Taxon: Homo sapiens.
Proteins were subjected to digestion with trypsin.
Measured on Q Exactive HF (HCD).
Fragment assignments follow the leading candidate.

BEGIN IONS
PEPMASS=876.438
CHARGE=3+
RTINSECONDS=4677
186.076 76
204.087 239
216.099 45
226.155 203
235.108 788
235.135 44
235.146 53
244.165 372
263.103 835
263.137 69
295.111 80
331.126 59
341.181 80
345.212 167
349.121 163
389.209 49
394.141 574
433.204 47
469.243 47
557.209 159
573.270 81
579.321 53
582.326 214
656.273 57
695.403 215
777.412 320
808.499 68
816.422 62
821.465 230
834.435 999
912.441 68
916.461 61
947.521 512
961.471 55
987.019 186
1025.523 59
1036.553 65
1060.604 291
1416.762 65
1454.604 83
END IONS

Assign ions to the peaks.
y2 +PK at 244.165; y3 +T at 345.212; y5 +YA at 579.321; y7 +PT at 777.412; y7++ at 389.209; y8 +G at 834.435; y9 +L at 947.521; y10 +L at 1060.604; y13 +DQL at 1416.762; y15++ +PK at 821.465; b2 +DF at 263.103; b3 +M at 394.141; b4 +Y at 557.209; b5 +V at 656.273; b12 at 1454.604; y2-H2O at 226.155; y8-H2O at 816.422; a2 at 235.108; int. SQ at 216.099; int. YV-CO at 235.146; int. YV at 263.137; int. MY at 295.111; int. SQD at 331.126; int. DPK at 341.181; int. PTYA at 433.204; int. QDPK at 469.243; int. PKDQL at 582.326; int. PKDQLL at 695.403

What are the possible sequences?
* DFMYVSQDPKDQLLLGPTYATPK, 99%